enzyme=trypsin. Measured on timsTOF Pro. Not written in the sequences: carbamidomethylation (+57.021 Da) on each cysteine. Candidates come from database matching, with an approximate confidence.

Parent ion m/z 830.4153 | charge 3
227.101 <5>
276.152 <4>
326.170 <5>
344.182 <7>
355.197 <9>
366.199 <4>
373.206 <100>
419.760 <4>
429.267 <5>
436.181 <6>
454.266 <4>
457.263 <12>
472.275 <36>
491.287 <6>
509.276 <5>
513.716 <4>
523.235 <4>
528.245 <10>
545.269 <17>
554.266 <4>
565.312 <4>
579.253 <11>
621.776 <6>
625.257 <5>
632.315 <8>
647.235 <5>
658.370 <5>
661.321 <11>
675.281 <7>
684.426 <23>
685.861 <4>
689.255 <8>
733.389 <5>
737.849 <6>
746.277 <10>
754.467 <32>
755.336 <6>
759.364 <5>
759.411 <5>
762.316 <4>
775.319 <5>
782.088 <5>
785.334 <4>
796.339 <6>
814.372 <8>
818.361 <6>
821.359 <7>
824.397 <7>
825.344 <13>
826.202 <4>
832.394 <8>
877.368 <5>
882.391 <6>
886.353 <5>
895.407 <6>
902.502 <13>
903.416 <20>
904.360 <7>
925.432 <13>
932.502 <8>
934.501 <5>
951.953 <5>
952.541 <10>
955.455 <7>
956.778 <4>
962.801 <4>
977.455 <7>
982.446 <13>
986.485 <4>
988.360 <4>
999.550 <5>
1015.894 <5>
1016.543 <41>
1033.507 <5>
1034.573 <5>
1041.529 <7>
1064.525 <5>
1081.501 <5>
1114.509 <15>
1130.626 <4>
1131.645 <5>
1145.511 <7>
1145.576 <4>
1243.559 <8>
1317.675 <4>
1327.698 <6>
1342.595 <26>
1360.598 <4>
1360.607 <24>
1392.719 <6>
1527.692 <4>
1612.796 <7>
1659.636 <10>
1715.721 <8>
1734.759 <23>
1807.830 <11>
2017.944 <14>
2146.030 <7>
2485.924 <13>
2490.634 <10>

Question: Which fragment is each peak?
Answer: y2 +EK = 276.152; y3 +P = 373.206; y4 +V = 472.275; y6 +LV = 684.426; y8 +M(ox)A = 902.502; y9 +N = 1016.543; y10^2+ +L = 565.312; y19 = 2146.030; b3 +TIE = 344.182; b4 +I = 457.263; b6 +GM(ox) = 661.321; b7 +Y = 824.397; b8 +T = 925.432; b9 +G = 982.446; b10 +Y = 1145.511; b12 +NT = 1360.607; b15 +LNM(ox) = 1734.759; b18 +ALV = 2017.944; y3-H2O = 355.197; y4-H2O = 454.266; y9-CH4SO = 952.541; y12-NH3 = 1327.698; y19-H2O^2+ = 1064.525; b3-H2O = 326.170; b12-H2O = 1342.595; a4 = 429.267; internal PE = 227.101; internal TGYN = 436.181

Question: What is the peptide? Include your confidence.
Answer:
- TIEIGM(ox)YTGYNTLNM(ox)ALVVPEK | high

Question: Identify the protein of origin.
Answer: Catechol O-methyltransferase domain-containing protein 1-like (LOC106577229, A0A1S3N5N5, Salmo salar), residues 91 to 112; the same sequence is also encoded elsewhere (other genes: 2).